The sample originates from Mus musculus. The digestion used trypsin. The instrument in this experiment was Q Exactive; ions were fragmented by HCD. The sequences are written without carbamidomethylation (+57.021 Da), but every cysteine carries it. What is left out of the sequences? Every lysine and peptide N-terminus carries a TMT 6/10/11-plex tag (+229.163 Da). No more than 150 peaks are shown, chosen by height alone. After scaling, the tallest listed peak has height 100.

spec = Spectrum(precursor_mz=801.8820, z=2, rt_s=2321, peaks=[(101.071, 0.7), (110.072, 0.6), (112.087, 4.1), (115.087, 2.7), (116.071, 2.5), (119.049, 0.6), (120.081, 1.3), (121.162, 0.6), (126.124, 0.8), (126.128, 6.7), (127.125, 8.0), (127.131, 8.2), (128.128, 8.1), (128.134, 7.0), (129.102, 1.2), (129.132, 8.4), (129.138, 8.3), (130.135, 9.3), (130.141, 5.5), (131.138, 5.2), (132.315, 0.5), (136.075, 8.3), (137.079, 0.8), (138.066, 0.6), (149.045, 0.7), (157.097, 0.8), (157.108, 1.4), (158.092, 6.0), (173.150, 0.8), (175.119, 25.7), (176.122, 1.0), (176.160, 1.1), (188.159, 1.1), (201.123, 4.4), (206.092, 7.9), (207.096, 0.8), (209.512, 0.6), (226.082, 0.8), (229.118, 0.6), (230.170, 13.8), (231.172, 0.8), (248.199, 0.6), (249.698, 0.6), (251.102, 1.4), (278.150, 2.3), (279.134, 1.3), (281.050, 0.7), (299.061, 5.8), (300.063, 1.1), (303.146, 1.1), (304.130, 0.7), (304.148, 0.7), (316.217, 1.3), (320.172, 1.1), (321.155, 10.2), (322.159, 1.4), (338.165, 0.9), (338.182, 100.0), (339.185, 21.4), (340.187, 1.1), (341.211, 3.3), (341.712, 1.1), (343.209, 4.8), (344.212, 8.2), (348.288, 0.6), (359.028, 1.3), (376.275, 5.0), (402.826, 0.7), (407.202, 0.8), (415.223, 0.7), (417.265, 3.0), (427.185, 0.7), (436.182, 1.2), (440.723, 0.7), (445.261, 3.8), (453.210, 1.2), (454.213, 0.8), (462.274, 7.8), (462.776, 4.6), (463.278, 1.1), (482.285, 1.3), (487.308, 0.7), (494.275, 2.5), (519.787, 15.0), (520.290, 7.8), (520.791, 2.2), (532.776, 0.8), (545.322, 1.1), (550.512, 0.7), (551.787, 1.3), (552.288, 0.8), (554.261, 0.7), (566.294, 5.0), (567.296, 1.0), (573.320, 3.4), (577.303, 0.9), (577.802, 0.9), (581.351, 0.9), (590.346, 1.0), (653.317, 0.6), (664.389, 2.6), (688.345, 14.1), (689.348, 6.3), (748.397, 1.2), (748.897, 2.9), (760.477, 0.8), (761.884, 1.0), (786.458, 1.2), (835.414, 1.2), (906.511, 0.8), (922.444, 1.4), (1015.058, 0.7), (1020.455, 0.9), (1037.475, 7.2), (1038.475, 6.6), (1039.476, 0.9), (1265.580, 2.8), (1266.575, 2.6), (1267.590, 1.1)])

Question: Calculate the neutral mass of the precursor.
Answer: 1601.749 Da, obtained as 2 × (m/z − 1.00728).

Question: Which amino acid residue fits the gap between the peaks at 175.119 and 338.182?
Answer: Peak-to-peak difference 163.063; matches tyrosine (Y), residue mass 163.063.

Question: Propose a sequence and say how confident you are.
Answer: NTQDFSDIN[Deamidated]YR (prob. 0.99)

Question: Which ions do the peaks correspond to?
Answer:
101.071: imm. Q
112.087: imm. R-NH3
120.081: imm. F
126.124: reporter
126.128: reporter
127.125: reporter
127.131: reporter
128.128: reporter
128.134: reporter
129.132: reporter
129.138: reporter
130.135: reporter
130.141: reporter
131.138: reporter
136.075: imm. Y
137.079: imm. Y iso1
157.108: y1-H2O
158.092: y1-NH3
175.119: y1
176.122: y1 iso1
201.123: internal-DI-CO
229.118: internal-DI
230.170: intact tag
231.172: intact tag iso1
316.217: a1
320.172: y2-H2O
321.155: y2-NH3
322.159: y2-NH3 iso1
338.182: y2
339.185: y2 iso1
340.187: y2 iso2
344.212: b1
417.265: a2
436.182: y3-NH3
445.261: b2
453.210: y3
454.213: y3 iso1
545.322: a3
566.294: y4
567.296: y4 iso1
573.320: b3
688.345: b4
689.348: b4 iso1
835.414: b5
922.444: b6
1020.455: b7-NH3
1037.475: b7
1038.475: b7 iso1
1039.476: b7 iso2
1265.580: b9
1266.575: b9 iso1

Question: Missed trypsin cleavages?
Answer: No missed cleavages.